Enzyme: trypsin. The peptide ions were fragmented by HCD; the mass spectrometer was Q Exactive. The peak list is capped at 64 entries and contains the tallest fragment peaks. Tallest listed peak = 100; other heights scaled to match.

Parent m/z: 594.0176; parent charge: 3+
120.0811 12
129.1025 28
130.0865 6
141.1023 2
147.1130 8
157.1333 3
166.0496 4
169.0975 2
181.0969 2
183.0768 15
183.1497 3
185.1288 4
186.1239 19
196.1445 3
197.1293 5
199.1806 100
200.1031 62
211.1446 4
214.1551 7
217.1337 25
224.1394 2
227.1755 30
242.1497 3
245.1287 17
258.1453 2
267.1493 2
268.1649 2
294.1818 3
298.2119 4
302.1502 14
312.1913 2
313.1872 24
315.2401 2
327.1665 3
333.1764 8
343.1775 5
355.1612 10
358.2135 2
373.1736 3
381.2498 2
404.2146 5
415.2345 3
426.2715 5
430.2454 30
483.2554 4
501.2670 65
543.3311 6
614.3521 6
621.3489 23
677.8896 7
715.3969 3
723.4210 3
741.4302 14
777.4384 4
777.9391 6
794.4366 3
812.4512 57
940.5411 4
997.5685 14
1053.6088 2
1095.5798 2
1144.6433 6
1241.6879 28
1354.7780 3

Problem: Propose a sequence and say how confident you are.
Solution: LIAQLPFGKPTIPAGEK, very strong, 99%

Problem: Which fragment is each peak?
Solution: y1 = 147.1130; y3 = 333.1764; y4 = 404.2146; y5 = 501.2670; y6 = 614.3521; y7 = 715.3969; y8 = 812.4512; y9 = 940.5411; y10 = 997.5685; y11 = 1144.6433; y12 = 1241.6879; y12++ = 621.3489; y13 = 1354.7780; y13++ = 677.8896; y15++ = 777.4384; b2 = 227.1755; b3 = 298.2119; b4 = 426.2715; y1-H2O = 129.1025; y1-NH3 = 130.0865; y2-H2O = 258.1453; y5-H2O = 483.2554; y8-H2O = 794.4366; a2 = 199.1806; internal-PA-CO = 141.1023; internal-IA-CO = 157.1333; internal-PA = 169.0975; internal-LP-CO = 183.1497; internal-IA = 185.1288; internal-GK = 186.1239; internal-AQ = 200.1031; internal-LP = 211.1446; internal-QL-CO = 214.1551; internal-PF-CO = 217.1337; internal-QL = 242.1497; internal-PF = 245.1287; internal-PTI-H2O = 294.1818; internal-PFG = 302.1502; internal-PTI = 312.1913; internal-IAQ = 313.1872; internal-PAGE = 355.1612; internal-LPF = 358.2135; internal-LPFG = 415.2345; internal-PFGK = 430.2454; immonium F = 120.0811; y15++ 13C = 777.9391

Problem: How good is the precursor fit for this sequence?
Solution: That is an error of +0.8 ppm, since the calculated m/z is 594.0171.